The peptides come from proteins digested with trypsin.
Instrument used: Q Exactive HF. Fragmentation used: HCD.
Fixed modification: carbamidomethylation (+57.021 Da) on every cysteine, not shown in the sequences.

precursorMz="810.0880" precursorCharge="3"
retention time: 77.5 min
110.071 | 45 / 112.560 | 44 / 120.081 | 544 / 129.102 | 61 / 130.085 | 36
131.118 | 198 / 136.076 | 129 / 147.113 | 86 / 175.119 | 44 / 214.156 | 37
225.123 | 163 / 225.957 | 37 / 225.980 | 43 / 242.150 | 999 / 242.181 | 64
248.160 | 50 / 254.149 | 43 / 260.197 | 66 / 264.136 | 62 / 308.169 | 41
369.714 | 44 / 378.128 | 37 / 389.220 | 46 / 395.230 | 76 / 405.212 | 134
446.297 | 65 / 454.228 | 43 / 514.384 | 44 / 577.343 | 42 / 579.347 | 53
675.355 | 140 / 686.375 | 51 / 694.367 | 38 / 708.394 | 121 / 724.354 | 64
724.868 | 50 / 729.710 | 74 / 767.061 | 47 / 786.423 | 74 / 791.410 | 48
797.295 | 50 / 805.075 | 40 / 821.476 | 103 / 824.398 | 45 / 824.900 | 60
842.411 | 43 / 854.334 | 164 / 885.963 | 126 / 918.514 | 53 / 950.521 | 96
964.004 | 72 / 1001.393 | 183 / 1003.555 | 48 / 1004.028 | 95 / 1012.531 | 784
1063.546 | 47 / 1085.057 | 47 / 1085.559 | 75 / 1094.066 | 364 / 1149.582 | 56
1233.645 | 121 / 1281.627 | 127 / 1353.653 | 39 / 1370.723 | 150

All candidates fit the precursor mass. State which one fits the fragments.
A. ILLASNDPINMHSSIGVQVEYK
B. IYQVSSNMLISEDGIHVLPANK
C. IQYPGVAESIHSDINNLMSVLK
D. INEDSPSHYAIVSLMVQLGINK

The peptide is IQYPGVAESIHSDINNLMSVLK (C).

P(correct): 0.99
Annotation:
110.071 → imm. H
129.102 → y1-H2O
130.085 → y1-NH3
136.076 → imm. Y
147.113 → y1
214.156 → a2
225.123 → b2-NH3
242.150 → b2
254.149 → int PGV
260.197 → y2
405.212 → b3
446.297 → y4
454.228 → int PGVAE
577.343 → y5
675.355 → y19+++
729.710 → y20+++
885.963 → y16++
918.514 → y8
964.004 → y18++
1004.028 → y19-NH3++
1012.531 → y19++
1085.057 → b20++
1085.559 → y20-NH3++
1094.066 → y20++
1149.582 → y21-NH3++
1233.645 → y11
1370.723 → y12